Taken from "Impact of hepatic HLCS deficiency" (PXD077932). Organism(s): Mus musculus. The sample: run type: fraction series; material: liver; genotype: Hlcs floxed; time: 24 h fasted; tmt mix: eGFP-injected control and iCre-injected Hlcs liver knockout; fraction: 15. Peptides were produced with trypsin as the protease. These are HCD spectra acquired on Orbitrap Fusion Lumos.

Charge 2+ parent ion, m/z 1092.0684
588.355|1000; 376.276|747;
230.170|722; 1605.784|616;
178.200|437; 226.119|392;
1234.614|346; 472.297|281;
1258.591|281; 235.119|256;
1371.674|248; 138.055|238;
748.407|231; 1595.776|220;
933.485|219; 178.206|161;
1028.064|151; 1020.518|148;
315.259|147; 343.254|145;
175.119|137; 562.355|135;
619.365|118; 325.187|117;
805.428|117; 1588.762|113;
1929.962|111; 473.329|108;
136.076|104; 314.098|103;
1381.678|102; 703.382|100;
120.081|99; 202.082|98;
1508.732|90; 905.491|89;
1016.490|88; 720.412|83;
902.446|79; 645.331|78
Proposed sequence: (+229.16)-IEFEGQSVDFVDPN(+0.98)K(+229.16), 98%
PTMs: a TMT 6/10/11-plex tag on the N-terminus, deamidation on N14 and a TMT 6/10/11-plex tag on K15
Theoretical neutral mass: 2182.1200 Da
Precursor mass error: +1.0 ppm
Explained intensity: 54%
Order not fixed by the main ion series: V8-D9, P13-N14
Peaks accounted for:
* 120.08 = Imm-F
* 230.17 = tag ion
* 315.26 = a1
* 343.25 = b1
* 376.28 = y1
* 472.30 = b2
* 588.36 = y3
* 619.37 = b3
* 703.38 = y4
* 720.41 = a4
* 748.41 = b4
* 805.43 = b5
* 905.49 = a6
* 933.49 = b6
* 1020.52 = b7
* 1234.61 = b9
* 1381.68 = b10
* 1595.78 = b12